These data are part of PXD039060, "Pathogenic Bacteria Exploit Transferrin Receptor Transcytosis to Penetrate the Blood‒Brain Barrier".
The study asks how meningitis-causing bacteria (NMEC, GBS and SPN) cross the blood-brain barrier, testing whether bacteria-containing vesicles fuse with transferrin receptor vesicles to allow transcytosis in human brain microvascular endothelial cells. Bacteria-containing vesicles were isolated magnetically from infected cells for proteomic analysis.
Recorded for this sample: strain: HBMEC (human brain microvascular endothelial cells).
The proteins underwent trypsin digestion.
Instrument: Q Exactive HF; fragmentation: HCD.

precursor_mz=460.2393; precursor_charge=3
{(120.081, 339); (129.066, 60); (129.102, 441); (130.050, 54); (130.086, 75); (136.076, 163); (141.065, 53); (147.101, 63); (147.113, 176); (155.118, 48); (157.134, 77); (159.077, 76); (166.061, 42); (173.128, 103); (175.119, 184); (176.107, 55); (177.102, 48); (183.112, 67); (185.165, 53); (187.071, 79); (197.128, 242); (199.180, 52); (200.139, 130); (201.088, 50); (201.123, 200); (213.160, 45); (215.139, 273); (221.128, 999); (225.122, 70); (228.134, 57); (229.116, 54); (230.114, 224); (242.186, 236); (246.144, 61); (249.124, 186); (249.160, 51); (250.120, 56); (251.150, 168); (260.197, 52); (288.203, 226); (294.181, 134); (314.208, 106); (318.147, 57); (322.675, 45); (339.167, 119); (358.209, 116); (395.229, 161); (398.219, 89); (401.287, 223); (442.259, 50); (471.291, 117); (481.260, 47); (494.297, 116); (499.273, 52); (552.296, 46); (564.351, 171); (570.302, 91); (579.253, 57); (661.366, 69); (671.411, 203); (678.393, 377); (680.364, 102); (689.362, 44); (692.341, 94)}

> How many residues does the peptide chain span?
12 residues in total.

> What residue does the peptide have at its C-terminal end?
Residue: lysine (K).

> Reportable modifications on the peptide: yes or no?
Modifications to report: none.

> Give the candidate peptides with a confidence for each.
IHFTAEGEVTFK
P(correct): 0.99

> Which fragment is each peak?
147.113 y1 +K
294.181 y2 +F
395.229 y3 +T
494.297 y4 +V
680.364 y6 +GE
251.150 b2 +IH
398.219 b3 +F
499.273 b4 +T
570.302 b5 +A
129.102 y1-H2O
130.086 y1-NH3
481.260 b4-H2O
552.296 b5-H2O
120.081 Imm-F

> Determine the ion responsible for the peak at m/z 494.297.
What appears at m/z 494.297 is y4, namely the last 4 residues (VTFK), charge 1+.